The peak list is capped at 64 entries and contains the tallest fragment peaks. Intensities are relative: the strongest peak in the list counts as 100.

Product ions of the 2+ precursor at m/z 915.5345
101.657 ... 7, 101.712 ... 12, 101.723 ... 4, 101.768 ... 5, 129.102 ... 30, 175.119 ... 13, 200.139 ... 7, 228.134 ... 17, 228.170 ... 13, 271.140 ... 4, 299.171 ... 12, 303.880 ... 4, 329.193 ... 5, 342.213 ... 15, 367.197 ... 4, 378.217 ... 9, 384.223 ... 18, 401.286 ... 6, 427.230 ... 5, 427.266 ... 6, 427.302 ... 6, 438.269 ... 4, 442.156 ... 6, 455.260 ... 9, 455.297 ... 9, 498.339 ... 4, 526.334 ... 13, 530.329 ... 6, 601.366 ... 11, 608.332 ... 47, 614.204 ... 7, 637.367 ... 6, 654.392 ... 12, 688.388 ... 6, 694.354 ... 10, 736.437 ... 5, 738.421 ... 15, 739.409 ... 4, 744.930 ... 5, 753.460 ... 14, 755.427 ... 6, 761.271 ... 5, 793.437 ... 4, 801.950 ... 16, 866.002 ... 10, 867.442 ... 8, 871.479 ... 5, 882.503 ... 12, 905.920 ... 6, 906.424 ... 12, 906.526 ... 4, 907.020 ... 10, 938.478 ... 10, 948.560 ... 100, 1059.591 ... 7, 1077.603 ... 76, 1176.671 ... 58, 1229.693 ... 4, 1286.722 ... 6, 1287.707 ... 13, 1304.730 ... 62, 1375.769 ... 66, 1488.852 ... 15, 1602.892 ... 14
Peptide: VKNLAQVEPLHAEILR - 0.99
Modified residues: none
Chemical formula: C82H140N24O23
Calculated monoisotopic mass: 1829.0523 Da
Error: +1.2 ppm
Backbone bonds with an ion: 13 of 15
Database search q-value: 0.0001
Neutral mass: 1829.054 Da
Ions assigned: 175.119 y1 +R, 401.286 y3 +IL, 530.329 y4 +E, 601.366 y5 +A, 738.421 y6 +H, 948.560 y8 +PL, 1077.603 y9 +E, 1176.671 y10 +V, 1304.730 y11 +Q, 1375.769 y12 +A, 688.388 y12++, 1488.852 y13 +L, 744.930 y13++, 1602.892 y14 +N, 801.950 y14++, 866.002 y15++ +K, 228.170 b2 +VK, 342.213 b3 +N, 455.297 b4 +L, 526.334 b5 +A, 654.392 b6 +Q, 753.460 b7 +V, 882.503 b8 +E, 1229.693 b11 +PLH, 1059.591 y9-H2O, 1286.722 y11-H2O, 1287.707 y11-NH3, 793.437 y14-NH3++, 438.269 b4-NH3, 637.367 b6-NH3, 736.437 b7-NH3, 427.302 a4, 498.339 a5, 906.526 prec-H2O++, 907.020 prec-NH3++, 200.139 int NL-CO, 228.134 int NL, 299.171 int NLA, 427.230 int NLAQ, 427.266 int KNLA

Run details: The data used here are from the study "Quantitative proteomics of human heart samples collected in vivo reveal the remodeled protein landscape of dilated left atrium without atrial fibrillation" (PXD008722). Material from Homo sapiens was analysed. Experimental condition: material: right atrium biopsy; clinical group: mitral valve regurgitation; fraction: 10. Digestion: trypsin. Note that the data were acquired on Q Exactive with HCD fragmentation.